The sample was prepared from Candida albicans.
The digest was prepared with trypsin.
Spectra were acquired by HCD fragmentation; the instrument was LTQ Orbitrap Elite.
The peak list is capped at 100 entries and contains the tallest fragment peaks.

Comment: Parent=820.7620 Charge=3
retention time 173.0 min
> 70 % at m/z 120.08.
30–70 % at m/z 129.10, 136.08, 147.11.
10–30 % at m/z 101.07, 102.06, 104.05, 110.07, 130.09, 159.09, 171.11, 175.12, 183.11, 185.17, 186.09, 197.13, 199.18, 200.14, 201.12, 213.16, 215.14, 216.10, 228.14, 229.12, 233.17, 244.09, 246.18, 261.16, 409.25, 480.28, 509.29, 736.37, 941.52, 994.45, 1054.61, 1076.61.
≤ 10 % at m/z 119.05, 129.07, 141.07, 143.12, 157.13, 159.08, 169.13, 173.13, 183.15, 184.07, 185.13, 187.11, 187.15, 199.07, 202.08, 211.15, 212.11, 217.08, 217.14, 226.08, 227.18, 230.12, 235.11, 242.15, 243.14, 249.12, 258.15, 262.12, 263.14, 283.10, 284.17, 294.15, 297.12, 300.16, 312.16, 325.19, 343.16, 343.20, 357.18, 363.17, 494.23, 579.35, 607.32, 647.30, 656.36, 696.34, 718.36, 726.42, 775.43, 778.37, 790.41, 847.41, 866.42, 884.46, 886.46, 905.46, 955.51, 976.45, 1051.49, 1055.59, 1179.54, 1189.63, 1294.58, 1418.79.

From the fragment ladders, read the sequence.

The precursor at m/z 820.7620 with charge 3+ has a neutral mass of 2459.264 Da.

y series | from C-terminus | start H2O + H+ (19.018):
y1 147.11: +128.09 = K
y2 246.18: +99.07 = V
y3 409.25: +163.07 = Y
y4 480.28: +71.03 = A
y5 579.35: +99.07 = V
y6 726.42: +147.07 = F
y8 941.52: +215.10 = a gap that fits N + T, or Q + S (order open)
y9 1054.61: +113.09 = L/I
Going from the last y ion to the whole peptide (MH+): 1405.66 = a stretch that the mass alone does not identify

The b series goes from the N-terminus, and its starting value is a proton (1.007):
b2 243.14: +242.13 = a gap that fits E + L/I, or K + N (order open)
b3 357.18: +114.04 = N
b4 494.23: +137.05 = H
b5 607.32: +113.09 = L/I
b6 736.37: +129.05 = E
b8 994.45: +258.08 = possibly E + E
b9 1051.49: +57.04 = G
b10 1179.54: +128.05 = Q

Given the precursor mass, the b ion at 1179.54 and the y ion at 1054.61 break bonds that are 227.13 apart: a gap that fits A + R, or L/I + N, or Q + V (order open)

These singly charged ions give only part of the sequence: <gap 242.13>NHLE<gap 258.08>GQ<gap 227.13>L<gap 215.10>FVAYVK. L = Leu or Ile.

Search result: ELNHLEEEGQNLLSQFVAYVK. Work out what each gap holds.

The gap of 242.13 is EL, calculated 242.127.
The gap of 258.08 is EE, calculated 258.085.
The gap of 227.13 is NL, calculated 227.127.
The gap of 215.10 is SQ, calculated 215.091.
The peptide's calculated mass is 2459.233 Da.

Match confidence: good, 90%
Explained peaks: 147.11 (y1) | 246.18 (y2) | 409.25 (y3) | 480.28 (y4) | 579.35 (y5) | 726.42 (y6) | 941.52 (y8) | 1054.61 (y9) | 243.14 (b2) | 357.18 (b3) | 494.23 (b4) | 607.32 (b5) | 736.37 (b6) | 994.45 (b8) | 1051.49 (b9) | 1179.54 (b10) | 647.30 (b11^2) | 129.10 (y1-H2O) | 130.09 (y1-NH3) | 718.36 (b6-H2O) | 847.41 (b7-H2O) | 976.45 (b8-H2O) | 102.06 (a1) | 215.14 (a2) | 363.17 (int. SQF) | 101.07 (immonium Q) | 110.07 (immonium H) | 120.08 (immonium F) | 136.08 (immonium Y)